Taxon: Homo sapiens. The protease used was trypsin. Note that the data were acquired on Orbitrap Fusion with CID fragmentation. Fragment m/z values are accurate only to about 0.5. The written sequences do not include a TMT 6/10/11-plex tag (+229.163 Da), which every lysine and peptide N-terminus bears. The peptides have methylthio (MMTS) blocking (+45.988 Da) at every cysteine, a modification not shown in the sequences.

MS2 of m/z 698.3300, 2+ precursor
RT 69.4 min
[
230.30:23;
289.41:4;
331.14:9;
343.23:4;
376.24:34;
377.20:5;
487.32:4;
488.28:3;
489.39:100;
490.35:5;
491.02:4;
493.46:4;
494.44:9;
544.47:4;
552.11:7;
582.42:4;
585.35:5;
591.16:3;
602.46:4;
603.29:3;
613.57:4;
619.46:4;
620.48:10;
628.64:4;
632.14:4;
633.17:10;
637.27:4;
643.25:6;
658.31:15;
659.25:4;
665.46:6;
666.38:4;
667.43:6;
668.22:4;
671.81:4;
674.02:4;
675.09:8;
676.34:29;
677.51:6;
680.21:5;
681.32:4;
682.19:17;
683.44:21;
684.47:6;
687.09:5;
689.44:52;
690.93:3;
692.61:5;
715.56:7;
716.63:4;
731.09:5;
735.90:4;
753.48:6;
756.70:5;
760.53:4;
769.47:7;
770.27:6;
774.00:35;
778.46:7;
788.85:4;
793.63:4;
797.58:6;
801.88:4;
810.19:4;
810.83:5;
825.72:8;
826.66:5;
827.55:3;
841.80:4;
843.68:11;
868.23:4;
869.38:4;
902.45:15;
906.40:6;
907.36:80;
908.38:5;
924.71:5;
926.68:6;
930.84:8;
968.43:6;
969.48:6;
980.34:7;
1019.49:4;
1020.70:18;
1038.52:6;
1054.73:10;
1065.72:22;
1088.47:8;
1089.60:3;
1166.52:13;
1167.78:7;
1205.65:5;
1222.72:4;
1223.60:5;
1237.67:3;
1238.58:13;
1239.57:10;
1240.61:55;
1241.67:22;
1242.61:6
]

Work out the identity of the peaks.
[(331.14, "b1"), (376.24, "y1"), (489.39, "y2"), (490.35, "y2 isotope"), (494.44, "b2"), (643.25, "b3"), (689.44, "precursor-H2O²⁺"), (753.48, "y4"), (902.45, "y5"), (907.36, "b5"), (908.38, "b5 isotope"), (1065.72, "y6")]

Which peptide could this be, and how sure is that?
TYCCDLK
Confidence: 90%

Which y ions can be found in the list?
y1, y2, y4, y5 and y6.

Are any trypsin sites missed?
No.